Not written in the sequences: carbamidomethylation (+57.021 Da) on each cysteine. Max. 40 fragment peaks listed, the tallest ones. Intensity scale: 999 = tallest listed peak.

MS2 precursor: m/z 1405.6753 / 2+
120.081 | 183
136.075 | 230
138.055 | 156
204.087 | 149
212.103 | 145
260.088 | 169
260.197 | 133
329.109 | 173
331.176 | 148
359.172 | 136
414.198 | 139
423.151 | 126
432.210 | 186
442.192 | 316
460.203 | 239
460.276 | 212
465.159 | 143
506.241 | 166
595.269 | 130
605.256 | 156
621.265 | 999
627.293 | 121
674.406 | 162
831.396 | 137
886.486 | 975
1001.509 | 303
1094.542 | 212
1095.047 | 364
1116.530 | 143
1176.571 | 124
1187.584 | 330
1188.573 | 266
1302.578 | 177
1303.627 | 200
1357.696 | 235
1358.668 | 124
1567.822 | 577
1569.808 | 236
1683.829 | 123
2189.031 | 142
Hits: {"SGDSLYPGGFFDPLGLADDPDTLAELK": "90%"}
Mods: none; Formula: C127H188N28O44; Calculated mass: 2809.3334 Da; Error: +0.9 ppm; Share of listed intensity explained: 73%; Protein match: Chlorophyll a-b binding protein, chloroplastic (D9Q98_002614, A0A9D4YZI8); Protein's organism: Chlorella vulgaris; Stretches of unproven order: S1-D3, S4-L5, P7-D12, P13-L14, G15-L16, P20-D21, T22-L23, A24-E25, L26-K27
Assignments: 120.081 Imm-F; 136.075 Imm-Y; 212.103 internal PGG; 260.088 b3; 260.197 y2; 329.109 b4-H2O; 359.172 internal PGGF; 432.210 a5; 442.192 b5-H2O; 460.203 b5; 460.276 y4; 506.241 internal PGGFF; 605.256 b6-H2O; 621.265 internal PGGFFD; 627.293 internal PDTLAE; 674.406 y6; 886.486 y8; 1001.509 y9; 1094.542 y21++; 1095.047 y21++ iso1; 1116.530 y10; 1187.584 y11; 1357.696 y13; 1567.822 y15

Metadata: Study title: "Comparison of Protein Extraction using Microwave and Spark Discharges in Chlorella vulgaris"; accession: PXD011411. In terms of species, the sample is from Chlorella vulgaris. Sample details: material: whole cells; treatment: spark discharge; extract: pellet; time: directly processed. The digesting enzyme was trypsin. Data were collected with HCD fragmentation on Q Exactive.